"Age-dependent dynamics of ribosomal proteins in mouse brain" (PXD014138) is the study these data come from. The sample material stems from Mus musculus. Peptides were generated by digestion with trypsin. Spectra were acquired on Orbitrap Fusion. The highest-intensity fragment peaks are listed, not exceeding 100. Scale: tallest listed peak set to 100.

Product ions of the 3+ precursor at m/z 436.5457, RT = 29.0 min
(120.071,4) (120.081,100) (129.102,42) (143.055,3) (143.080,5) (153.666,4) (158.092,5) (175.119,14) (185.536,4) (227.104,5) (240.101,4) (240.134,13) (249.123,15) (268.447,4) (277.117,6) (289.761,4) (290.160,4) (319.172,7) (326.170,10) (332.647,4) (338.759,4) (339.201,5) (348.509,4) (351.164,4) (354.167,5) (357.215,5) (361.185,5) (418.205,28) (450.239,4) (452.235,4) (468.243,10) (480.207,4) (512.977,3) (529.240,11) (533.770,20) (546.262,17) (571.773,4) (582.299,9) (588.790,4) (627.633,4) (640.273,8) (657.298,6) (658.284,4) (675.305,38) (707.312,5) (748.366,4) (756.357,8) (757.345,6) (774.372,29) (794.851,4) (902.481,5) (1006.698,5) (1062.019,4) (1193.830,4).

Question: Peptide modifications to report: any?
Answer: Negative.

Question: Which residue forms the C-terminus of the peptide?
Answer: R, that is, arginine.

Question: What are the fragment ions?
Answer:
mz,ion
120.081,immonium F
675.305,y6
774.372,y7
418.205,y4
546.262,y5
249.123,a2
175.119,y1
529.240,y5-NH3
756.357,y7-H2O
757.345,y7-NH3
657.298,y6-H2O
277.117,b2
357.215,internal EKV
361.185,y3
158.092,y1-NH3
339.201,internal EKV-H2O
658.284,y6-NH3
571.773,y10-H2O^2+

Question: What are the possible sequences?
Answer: FEEKVEQGGER
Confidence: high

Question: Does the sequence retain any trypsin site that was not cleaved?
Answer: Yes, 1; the enzyme did not cut after K4.

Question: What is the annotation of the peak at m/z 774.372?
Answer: m/z 774.372 is assigned as y7, that is, the last 7 residues (VEQGGER), charge 1+.

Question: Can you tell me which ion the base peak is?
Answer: The ion immonium F gives the peak at m/z 120.081; it corresponds to the immonium ion of phenylalanine.

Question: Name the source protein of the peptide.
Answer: Electrogenic sodium bicarbonate cotransporter 1 (Slc4a4, O88343), residues 134 to 144.